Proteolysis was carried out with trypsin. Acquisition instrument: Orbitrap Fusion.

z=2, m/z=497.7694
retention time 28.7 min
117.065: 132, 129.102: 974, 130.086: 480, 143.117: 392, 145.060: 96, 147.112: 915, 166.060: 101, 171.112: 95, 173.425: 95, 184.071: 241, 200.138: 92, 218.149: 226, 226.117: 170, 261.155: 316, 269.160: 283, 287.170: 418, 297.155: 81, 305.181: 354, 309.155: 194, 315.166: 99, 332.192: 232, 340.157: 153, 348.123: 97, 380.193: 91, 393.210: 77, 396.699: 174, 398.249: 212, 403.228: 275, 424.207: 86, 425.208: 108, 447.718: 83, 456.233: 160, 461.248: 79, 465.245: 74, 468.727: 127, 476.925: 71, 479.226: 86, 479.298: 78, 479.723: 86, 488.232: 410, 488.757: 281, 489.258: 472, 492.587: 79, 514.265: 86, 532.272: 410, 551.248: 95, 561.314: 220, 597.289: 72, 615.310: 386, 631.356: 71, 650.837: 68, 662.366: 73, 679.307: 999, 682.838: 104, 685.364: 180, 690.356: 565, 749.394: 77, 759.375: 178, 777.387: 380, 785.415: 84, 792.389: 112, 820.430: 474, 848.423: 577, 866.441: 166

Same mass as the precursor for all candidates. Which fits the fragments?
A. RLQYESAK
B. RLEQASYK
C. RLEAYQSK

A, RLQYESAK. Match counts for b and y ions: 9 for A, 3 for B and 2 for C.

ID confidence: confident, 99%
Fragment assignments: 129.102 [y1-H2O] | 147.112 [y1] | 848.423 [b7] | 690.356 [b5] | 130.086 [y1-NH3] | 820.430 [a7] | 489.258 [prec-NH3²⁺] | 287.170 [y3-H2O] | 777.387 [b6] | 305.181 [y3] | 488.757 [prec-H2O²⁺] | 218.149 [y2] | 561.314 [b4] | 398.249 [b3] | 759.375 [b6-H2O] | 200.138 [y2-H2O] | 380.193 [b6-H2O²⁺] | 749.394 [a6] | 597.289 [y5]
Probably mixed in: GSGIM[Oxidation]EAANK, charge 2, m/z 497.24; its peaks: 145.060 [b2] | 261.155 [y2] | 315.166 [b4] | 332.192 [y3] | 403.228 [y4] | 532.272 [y5] | 679.307 [y6] | 792.389 [y7]